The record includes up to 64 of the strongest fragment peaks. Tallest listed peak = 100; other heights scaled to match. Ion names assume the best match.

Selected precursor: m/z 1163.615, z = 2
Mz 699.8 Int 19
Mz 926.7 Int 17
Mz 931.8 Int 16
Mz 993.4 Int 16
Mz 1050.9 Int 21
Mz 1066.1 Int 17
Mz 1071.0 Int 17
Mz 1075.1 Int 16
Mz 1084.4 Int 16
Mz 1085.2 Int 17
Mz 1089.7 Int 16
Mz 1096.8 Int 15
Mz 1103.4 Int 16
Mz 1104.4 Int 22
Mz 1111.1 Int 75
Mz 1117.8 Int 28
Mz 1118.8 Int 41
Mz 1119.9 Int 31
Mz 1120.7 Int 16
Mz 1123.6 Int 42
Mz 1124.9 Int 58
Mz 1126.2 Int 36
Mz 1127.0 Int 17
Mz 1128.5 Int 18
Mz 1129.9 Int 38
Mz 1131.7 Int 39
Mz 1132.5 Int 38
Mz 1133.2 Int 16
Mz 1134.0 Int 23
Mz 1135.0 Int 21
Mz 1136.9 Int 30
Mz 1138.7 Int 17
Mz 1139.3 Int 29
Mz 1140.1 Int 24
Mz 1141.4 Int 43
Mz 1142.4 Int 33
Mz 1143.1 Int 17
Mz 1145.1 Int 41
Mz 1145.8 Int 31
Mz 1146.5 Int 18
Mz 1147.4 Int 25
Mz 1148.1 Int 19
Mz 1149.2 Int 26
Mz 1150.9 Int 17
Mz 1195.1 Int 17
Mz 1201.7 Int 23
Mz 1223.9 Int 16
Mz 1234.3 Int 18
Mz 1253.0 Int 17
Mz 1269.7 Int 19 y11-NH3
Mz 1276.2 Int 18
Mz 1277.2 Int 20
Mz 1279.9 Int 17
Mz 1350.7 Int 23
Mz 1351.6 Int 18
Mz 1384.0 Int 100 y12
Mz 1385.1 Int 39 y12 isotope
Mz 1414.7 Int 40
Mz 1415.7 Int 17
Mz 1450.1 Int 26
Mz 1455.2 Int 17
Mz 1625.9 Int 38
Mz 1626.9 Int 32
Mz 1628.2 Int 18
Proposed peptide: IIDWENTAPQQVEIAFKPAR [70%] or GDPSENLEKPIVAVRAM(+15.99)AASVR [5%]
Precursor neutral mass: 2325.215 Da

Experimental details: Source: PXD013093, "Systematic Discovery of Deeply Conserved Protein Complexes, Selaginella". Sampled organism(s): Selaginella moellendorffii. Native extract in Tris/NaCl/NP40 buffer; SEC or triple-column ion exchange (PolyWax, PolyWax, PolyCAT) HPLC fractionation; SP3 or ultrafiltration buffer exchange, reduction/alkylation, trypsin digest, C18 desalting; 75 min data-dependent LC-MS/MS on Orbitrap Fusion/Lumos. Sample details: run type: fraction series; material: green tissue; extract: native protein extract, size exclusion chromatography; fraction: SEC fraction 23. Protease: trypsin. The experiment used Orbitrap Fusion Lumos as its mass spectrometer. Low-resolution MS/MS; allow 0.5 m/z on fragment masses.